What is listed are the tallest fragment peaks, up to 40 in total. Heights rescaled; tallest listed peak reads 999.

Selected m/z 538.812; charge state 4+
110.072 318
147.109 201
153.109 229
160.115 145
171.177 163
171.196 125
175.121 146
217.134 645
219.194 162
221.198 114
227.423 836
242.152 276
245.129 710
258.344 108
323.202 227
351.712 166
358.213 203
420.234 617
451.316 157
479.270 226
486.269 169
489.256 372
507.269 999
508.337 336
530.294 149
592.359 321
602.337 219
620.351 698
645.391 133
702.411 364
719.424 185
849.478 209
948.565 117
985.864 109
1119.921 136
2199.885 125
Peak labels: [(110.07, "imm H"), (217.13, "internal PF-CO"), (245.13, "internal PF"), (323.20, "y3++"), (351.71, "y4++"), (358.21, "internal PFL"), (420.23, "b1+"), (451.32, "y1+"), (479.27, "a2+"), (486.27, "internal PFLQ"), (489.26, "b2-H2O+"), (507.27, "b2+"), (508.34, "y2+"), (530.29, "y7-NH3++"), (592.36, "a3+"), (602.34, "b3-H2O+"), (620.35, "b3+"), (645.39, "y3+"), (702.41, "y4+"), (719.42, "b4+"), (849.48, "y5+"), (948.57, "y6+")]
Best candidate: [iTRAQ8plex]-DSIVPFLQVFGHGK[iTRAQ8plex] - 99%
Formula: C87[13C]14H158N24[15N]2O25 | Monoisotopic mass: 2151.2302 Da | Explained intensity: 72% | Bond coverage: 10 of 13 | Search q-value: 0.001 | Observed mass: 2151.219 Da | Order not fixed by the main ion series: P5-Q8

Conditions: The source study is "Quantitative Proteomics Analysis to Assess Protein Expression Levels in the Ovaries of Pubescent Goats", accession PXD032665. Sample: Capra hircus. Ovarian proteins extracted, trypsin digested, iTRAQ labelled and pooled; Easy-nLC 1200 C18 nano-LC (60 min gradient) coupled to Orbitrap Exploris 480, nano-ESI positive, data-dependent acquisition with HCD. Cleavage enzyme: trypsin.